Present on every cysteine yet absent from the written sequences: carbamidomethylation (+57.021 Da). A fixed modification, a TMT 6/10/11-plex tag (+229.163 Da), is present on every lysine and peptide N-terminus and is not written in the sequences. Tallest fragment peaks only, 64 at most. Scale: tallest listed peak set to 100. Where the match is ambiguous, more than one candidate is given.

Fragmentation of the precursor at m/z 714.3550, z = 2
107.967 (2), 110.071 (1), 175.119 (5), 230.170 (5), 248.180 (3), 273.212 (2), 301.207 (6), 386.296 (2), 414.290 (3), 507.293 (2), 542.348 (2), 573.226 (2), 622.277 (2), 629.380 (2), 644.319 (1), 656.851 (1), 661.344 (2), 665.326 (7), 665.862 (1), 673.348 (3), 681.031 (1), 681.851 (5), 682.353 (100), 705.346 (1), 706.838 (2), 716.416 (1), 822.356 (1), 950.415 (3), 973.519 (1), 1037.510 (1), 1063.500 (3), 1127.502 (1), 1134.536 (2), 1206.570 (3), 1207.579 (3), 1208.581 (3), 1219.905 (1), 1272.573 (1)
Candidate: AIQSSM[Oxidation]SSSER
Match confidence: 0.90
Formula: C53[13C]4H99N16[15N]O23S; Calculated monoisotopic mass: 1426.6925 Da; Source protein: Spectrin beta chain (sptbn2, A0AB32TRJ9); Measured neutral mass: 1426.695 Da; Residues whose order the peaks leave open: M6-S8, S9-E10
What each peak is: 682.353 (parent-CH4SO^2) | 301.207 (b1) | 175.119 (y1) | 230.170 (cleaved tag) | 1063.500 (y10-CH4SO) | 950.415 (y9-CH4SO) | 414.290 (b2) | 542.348 (b3) | 273.212 (a1) | 386.296 (a2) | 629.380 (b4) | 822.356 (y8-CH4SO) | 1127.502 (y10) | 716.416 (b5) | 705.346 (parent-H2O^2) | 973.519 (b8-CH4SO) | 1037.510 (b8)

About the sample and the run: The sample was prepared from Danio rerio. Conditions of this sample: material: liver; extract: IMAC phosphopeptide enrichment; tmt mix: wild type and elovl6 knockout livers. The protein sample was treated with trypsin for digestion. Recorded with HCD fragmentation (instrument: Q Exactive Plus).